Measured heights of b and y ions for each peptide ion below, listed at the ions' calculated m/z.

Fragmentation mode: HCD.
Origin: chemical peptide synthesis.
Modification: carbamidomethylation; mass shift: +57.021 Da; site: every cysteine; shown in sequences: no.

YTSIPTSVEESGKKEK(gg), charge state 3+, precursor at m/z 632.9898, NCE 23
265.12	21	b2
352.15	3	b3
465.23	3	b4
617.82	1	y10++
668.34	2	y11++
716.87	100	y12++
773.41	9	y13++
816.93	81	y14++
867.45	16	y15++

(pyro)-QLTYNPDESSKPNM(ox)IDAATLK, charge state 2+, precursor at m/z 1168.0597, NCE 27
147.11	21	y1
260.20	28	y2
326.17	22	b3
361.24	37	y3
432.28	23	y4
489.23	25	b4
503.32	70	y5
603.28	50	b5
609.33	2	y11++
618.35	24	y6
696.36	3	y13++
700.33	3	b6
731.43	7	y7
760.88	20	y14++
802.85	3	b14++
815.36	6	b7
866.92	84	y16++
878.47	4	y8
923.95	27	y17++
944.40	18	b8
952.42	2	b17++
992.51	4	y9
1005.48	9	y18++
1031.43	8	b9
1038.46	2	b19++
1056.00	6	y19++
1089.56	100	y10
1217.66	12	y11
1246.56	3	b11
1304.69	12	y12
1391.72	17	y13
1457.65	2	b13
1520.76	6	y14
1635.79	4	y15
1717.77	2	b15
1732.84	18	y16
1832.80	7	b16

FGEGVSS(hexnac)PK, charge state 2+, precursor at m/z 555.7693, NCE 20
205.10	94	b2
244.17	15	y2
334.14	55	b3
391.16	15	b4
453.72	29	y7++
482.24	2	y8++
490.23	45	b5
534.28	16	y3
577.26	7	b6
621.31	100	y4
720.38	17	y5
777.40	73	y6
963.46	27	y8

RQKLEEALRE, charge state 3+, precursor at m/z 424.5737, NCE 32
148.06	4	y1
263.68	34	b4++
285.17	34	b2
304.16	15	y2
328.20	5	b5++
392.72	4	b6++
413.26	72	b3
417.25	27	y3
428.24	4	b7++
488.28	87	y4
526.35	14	b4
617.33	100	y5
655.39	8	b5
746.37	68	y6
859.45	18	y7

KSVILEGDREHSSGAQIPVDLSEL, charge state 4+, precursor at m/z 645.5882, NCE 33
132.10	33	y1
216.13	2	b2
261.14	5	y2
315.20	1	b3
348.18	5	y3
428.29	3	b4
499.25	3	b14+++
522.93	8	b15+++
541.37	2	b5
565.62	52	b16+++
603.31	14	b17+++
632.84	3	b11++
635.67	3	b18+++
670.41	2	b6
676.35	4	b12++
707.03	6	b20+++
719.87	4	b13++
748.38	5	b14++
772.41	5	y7
783.90	28	b15++
842.46	1	b8
847.93	100	b16++
904.47	66	b17++
952.99	1	b18++
1002.53	3	b19++
1060.04	11	b20++
1127.61	1	b10

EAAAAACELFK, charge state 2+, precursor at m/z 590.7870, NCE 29
147.11	11	y1
201.09	25	b2
272.12	23	b3
294.18	11	y2
343.16	7	b4
407.27	6	y3
414.20	2	b5
419.71	7	y7++
455.23	3	y8++
536.31	6	y4
696.34	28	y5
767.38	88	y6
838.41	100	y7
909.45	49	y8
980.49	34	y9
1051.52	2	y10

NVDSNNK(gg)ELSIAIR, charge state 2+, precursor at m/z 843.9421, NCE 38
175.12	50	y1
214.12	27	b2
288.20	14	y2
329.15	12	b3
359.24	41	y3
472.32	21	y4
559.36	63	y5
672.44	73	y6
801.48	100	y7
1043.62	40	y8
1157.66	24	y9
1271.71	17	y10
1358.74	24	y11
1473.77	30	y12